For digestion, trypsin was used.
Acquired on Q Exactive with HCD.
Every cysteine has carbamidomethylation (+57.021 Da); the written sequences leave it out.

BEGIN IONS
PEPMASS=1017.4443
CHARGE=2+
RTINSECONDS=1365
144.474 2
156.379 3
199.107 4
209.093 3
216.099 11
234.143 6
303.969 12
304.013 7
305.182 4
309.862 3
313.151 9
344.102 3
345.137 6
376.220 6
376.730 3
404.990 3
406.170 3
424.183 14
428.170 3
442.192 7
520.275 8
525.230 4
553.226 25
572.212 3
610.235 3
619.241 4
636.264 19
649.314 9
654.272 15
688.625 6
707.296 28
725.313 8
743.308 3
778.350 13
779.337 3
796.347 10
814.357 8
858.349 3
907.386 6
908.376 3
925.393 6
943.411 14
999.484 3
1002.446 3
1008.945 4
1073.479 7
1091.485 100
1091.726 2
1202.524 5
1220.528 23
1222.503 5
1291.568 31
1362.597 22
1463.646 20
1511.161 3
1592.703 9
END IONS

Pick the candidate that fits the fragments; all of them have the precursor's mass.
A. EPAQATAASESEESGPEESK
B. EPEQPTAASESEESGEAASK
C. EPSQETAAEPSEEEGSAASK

Chosen: C (EPSQETAAEPSEEEGSAASK). Matched b and y fragment ions: 1 for A, 6 for B and 17 for C.

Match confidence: 99%
Annotated peaks:
199.107 a2
209.093 b2-H2O
216.099 internal SQ
234.143 y2
305.182 y3
313.151 internal PSQ
376.220 y4
424.183 b4-H2O
442.192 b4
520.275 y6
553.226 b5-H2O
649.314 y7
654.272 b6-H2O
725.313 b7-H2O
743.308 b7
778.350 y8
796.347 b8-H2O
814.357 b8
907.386 y9
925.393 b9-H2O
943.411 b9
1008.945 precursor-NH3^2+
1073.479 y11-H2O
1091.485 y11
1202.524 y12-H2O
1220.528 y12
1291.568 y13
1362.597 y14
1463.646 y15
1592.703 y16